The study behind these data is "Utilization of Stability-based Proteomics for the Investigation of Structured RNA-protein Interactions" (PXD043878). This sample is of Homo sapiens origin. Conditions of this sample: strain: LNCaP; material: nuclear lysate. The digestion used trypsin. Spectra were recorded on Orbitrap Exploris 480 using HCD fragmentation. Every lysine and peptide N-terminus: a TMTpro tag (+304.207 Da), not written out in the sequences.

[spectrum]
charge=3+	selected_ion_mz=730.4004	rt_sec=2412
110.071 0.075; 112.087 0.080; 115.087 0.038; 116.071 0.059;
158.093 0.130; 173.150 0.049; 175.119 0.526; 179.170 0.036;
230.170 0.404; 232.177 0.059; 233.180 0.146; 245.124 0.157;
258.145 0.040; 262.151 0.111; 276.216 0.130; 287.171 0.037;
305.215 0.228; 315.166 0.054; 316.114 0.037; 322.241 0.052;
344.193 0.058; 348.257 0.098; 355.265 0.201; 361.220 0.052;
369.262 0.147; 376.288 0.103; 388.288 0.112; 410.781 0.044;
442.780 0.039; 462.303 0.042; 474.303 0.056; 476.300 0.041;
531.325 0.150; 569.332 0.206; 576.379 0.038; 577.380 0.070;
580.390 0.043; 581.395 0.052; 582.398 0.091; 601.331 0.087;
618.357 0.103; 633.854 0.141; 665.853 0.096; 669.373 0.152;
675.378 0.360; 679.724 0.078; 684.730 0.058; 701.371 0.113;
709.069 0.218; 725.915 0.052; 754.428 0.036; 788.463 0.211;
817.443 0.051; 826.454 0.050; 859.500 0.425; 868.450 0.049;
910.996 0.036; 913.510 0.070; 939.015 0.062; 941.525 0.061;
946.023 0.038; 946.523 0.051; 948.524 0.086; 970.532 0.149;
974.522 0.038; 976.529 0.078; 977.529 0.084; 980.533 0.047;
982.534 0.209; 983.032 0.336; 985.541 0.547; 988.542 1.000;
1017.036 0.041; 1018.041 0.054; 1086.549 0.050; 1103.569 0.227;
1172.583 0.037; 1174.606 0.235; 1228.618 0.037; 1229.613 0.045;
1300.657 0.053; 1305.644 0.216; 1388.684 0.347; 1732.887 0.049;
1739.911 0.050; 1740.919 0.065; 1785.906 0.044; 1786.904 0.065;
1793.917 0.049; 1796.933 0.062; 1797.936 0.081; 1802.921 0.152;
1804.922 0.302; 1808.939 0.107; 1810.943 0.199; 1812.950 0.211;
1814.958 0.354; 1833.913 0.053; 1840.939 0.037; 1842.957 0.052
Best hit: KM[Oxidation]MADEALGSGLVSR
Conf.: 0.98
Molecular formula: C80[13C]14H163N21[15N]4O29S2
Calculated mass: 2188.1841 Da
Error: -2.2 ppm
Share of listed intensity explained: 45%
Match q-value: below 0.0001
Peak annotations:
imm. R-NH3	112.087
y(1)-NH3	158.093
y(1)	175.119
y(2)-NH3	245.124
int LGS	258.145
y(2)	262.151
whole tag	305.215
int LGSG	315.166
int ADE	316.114
y(3)-NH3	344.193
y(3)	361.220
b(1)^2+	369.262
b(2)^2+	442.780
y(4)	474.303
y(5)	531.325
b(5)^2+	601.331
y(6)	618.357
b(6)^2+	665.853
y(7)	675.378
b(7)^2+	701.371
precursor-CH4SO^3+	709.069
y(8)	788.463
y(9)	859.500
y(10)-H2O	970.532
y(10)	988.542
y(11)-NH3	1086.549
y(11)	1103.569
y(12)	1174.606
y(13)	1305.644
y(14)-CH4SO	1388.684